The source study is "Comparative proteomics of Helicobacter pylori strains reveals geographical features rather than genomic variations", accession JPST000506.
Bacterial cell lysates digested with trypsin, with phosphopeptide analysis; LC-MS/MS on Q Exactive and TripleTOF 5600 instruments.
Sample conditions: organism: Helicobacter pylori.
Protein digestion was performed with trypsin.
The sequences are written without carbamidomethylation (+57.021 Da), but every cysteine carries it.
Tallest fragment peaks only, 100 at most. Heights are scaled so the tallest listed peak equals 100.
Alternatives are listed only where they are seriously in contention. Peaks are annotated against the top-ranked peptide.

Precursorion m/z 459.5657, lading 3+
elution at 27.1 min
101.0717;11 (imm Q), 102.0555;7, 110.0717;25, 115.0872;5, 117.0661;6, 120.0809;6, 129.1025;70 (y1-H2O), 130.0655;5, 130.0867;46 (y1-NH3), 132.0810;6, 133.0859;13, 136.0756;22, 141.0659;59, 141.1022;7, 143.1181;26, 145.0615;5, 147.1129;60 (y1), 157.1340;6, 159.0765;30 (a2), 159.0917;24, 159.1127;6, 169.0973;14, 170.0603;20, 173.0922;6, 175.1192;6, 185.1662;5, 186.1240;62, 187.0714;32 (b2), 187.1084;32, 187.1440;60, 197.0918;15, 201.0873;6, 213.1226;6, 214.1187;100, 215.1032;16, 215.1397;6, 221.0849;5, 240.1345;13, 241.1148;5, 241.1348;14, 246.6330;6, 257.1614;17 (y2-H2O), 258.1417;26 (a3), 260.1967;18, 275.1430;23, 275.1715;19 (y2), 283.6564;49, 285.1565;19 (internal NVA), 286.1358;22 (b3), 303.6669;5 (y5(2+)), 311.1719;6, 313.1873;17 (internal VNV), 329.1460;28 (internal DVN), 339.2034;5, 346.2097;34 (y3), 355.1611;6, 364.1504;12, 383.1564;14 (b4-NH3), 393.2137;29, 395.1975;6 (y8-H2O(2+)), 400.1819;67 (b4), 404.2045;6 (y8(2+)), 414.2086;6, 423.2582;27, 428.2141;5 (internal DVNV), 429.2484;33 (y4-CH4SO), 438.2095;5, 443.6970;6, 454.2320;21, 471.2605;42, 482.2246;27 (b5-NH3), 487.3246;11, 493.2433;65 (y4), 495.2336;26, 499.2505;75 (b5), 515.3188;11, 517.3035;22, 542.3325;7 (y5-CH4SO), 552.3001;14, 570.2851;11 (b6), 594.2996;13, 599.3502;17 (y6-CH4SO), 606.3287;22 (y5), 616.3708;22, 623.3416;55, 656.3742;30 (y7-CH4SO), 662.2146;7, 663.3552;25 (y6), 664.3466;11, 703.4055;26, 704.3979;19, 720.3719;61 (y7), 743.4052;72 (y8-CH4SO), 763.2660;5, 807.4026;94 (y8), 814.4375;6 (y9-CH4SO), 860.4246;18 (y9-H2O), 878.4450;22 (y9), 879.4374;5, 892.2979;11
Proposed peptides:
- ADVNVASGGLM[Oxidation]AQK (99%)
PTMs: oxidation on M11 | Molecular formula: C56H97N17O21S | Intensity explained: 50% | Observed mass: 1375.675 Da | Order not shown by the fragments: A1-D2